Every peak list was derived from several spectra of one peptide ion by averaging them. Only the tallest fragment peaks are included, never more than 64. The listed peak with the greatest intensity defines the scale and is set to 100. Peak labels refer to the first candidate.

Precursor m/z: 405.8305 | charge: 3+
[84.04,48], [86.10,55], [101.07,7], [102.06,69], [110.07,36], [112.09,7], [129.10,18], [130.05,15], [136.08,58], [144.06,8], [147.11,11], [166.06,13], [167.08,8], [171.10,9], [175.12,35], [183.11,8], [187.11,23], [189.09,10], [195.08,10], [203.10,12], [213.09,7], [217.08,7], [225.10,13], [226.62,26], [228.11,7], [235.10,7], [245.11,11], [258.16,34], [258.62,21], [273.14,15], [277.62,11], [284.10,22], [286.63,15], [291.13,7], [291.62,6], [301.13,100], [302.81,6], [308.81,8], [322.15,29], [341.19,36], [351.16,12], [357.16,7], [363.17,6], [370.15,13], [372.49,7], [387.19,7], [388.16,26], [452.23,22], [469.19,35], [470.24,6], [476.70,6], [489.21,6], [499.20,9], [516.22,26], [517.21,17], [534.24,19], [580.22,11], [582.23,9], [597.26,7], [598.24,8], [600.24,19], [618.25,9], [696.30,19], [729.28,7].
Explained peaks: 175.12 y1 +R, 322.15 y2 +M[Oxidation], 469.19 y3 +M[Oxidation], 235.10 y3²⁺, 598.24 y4 +E, 301.13 b2 +YH, 388.16 b3 +S, 517.21 b4 +E, 618.25 b5 +T, 258.16 y2-CH4SO, 203.10 y3-CH4SO²⁺, 534.24 y4-CH4SO, 580.22 y4-H2O, 370.15 b3-H2O, 499.20 b4-H2O, 600.24 b5-H2O, 729.28 b6-H2O, 273.14 a2, 489.21 a4, 84.04 immonium E-H2O, 102.06 immonium E, 110.07 immonium H, 112.09 immonium R-NH3, 136.08 immonium Y
Ranked matches: {"YHSETEM[Oxidation]M[Oxidation]R": 0.99}
PTMs: oxidation on M7 and oxidation on M8 | Calculated monoisotopic mass: 1214.4696 Da | Backbone bonds with an ion: 7 of 8

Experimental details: The sample originates from Escherichia coli. Which fragmentation method? HCD.